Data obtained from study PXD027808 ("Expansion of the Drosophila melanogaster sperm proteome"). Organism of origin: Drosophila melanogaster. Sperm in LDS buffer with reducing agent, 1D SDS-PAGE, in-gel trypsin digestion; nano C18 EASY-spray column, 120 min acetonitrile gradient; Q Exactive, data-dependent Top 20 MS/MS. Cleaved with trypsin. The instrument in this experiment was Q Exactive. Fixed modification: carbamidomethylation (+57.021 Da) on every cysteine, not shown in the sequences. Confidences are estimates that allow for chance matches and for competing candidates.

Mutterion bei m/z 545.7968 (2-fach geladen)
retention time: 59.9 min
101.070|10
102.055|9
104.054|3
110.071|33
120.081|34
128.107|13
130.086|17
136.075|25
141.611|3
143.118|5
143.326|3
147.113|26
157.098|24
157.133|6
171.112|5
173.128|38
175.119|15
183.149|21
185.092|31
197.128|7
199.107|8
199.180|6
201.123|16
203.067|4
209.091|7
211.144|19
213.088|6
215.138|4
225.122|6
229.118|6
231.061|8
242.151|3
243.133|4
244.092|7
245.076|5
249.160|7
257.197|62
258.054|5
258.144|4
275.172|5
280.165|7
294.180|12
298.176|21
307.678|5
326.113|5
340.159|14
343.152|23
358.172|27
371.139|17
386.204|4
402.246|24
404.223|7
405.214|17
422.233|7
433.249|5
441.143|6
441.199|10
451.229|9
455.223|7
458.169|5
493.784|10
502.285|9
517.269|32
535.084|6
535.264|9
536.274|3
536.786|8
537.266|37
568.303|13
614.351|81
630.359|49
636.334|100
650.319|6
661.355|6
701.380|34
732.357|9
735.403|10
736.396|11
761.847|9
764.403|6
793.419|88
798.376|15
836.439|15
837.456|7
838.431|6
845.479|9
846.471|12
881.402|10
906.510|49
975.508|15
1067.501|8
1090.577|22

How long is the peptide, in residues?
Peptide length = 10 residues.

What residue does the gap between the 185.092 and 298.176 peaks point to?
They sit 113.084 apart, and that matches leucine or isoleucine (L/I) (residue mass 113.084).

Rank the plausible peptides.
SPLYLDGGIR
Posterior probability: 99%

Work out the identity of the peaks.
136.075: imm Y
157.098: a2
175.119: y1
185.092: b2
280.165: b3-H2O
298.176: b3
402.246: y4
502.285: y9++
517.269: y5
630.359: y6
793.419: y7
906.510: y8

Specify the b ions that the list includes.
b2 and b3.